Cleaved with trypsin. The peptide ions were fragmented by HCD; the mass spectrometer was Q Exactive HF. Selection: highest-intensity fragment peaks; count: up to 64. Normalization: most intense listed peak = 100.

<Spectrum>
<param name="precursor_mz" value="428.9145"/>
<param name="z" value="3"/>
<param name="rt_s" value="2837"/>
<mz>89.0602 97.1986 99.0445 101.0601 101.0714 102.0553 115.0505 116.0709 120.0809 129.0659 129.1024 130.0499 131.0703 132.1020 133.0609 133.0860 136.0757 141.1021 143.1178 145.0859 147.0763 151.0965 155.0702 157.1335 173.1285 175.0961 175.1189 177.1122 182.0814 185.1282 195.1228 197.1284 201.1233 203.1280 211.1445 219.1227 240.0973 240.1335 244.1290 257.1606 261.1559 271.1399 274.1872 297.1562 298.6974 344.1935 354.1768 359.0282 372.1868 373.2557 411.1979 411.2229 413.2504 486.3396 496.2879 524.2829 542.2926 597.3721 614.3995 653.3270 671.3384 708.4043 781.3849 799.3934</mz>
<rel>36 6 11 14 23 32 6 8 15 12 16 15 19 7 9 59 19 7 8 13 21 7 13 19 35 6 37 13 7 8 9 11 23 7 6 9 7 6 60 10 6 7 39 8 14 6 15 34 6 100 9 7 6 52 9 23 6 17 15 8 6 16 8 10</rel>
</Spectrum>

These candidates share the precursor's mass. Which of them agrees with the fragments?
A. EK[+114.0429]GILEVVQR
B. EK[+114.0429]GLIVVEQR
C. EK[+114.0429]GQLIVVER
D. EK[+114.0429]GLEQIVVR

EK[+114.0429]GLEQIVVR (D).

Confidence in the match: 99%
Annotation:
y3 373.2557
y4 486.3396
y2 274.1872
y1 175.1189
a1 102.0553
imm Q 101.0714
b4-H2O 524.2829
y5-NH3 597.3721
b2-H2O 354.1768
y5 614.3995
y2-NH3 257.1606
b6 799.3934
b3-H2O 411.1979
b5-H2O 653.3270
b6-H2O 781.3849
b2 372.1868
b5 671.3384
b4 542.2926
internal K[+114.0429]GL 413.2504
a2 344.1935